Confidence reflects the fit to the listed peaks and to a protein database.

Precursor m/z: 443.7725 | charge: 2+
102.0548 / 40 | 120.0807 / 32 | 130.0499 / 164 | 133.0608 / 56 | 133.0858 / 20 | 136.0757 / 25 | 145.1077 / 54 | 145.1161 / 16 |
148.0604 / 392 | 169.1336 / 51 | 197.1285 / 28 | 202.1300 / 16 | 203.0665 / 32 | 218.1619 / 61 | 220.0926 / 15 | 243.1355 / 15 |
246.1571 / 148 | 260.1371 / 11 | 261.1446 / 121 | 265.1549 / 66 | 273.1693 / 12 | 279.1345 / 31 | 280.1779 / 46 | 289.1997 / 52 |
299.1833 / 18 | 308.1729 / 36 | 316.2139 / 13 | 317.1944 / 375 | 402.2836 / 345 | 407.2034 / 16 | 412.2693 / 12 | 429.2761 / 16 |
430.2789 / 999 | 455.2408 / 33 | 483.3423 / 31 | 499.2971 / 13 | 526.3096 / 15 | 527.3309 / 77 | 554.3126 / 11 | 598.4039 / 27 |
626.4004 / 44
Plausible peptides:
* [+144.1021]-TALPVIE 0.95
Modifications: an iTRAQ 4-plex tag on the N-terminus
Calculated mass: 885.5293 Da
Fragment matches:
imm E: 102.0548
y_1-H2O: 130.0499
tag ion: 145.1077
y_1: 148.0604
internal PV-CO: 169.1336
internal PV: 197.1285
a_1: 218.1619
y_2-H2O: 243.1355
b_1: 246.1571
y_2: 261.1446
a_2: 289.1997
b_2-H2O: 299.1833
b_2: 317.1944
a_3: 402.2836
b_3-H2O: 412.2693
b_3: 430.2789
b_4: 527.3309
a_5: 598.4039
b_5: 626.4004

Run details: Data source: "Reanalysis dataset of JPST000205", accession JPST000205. The sample is from Homo sapiens. Recorded for this sample: strain: HCT116; material: cells; health: colorectal cancer; itraq mix: metastatic clone (116, 117) vs non-metastatic parent clone (114, 115). Protease used: trypsin. Spectra from LTQ Orbitrap Velos.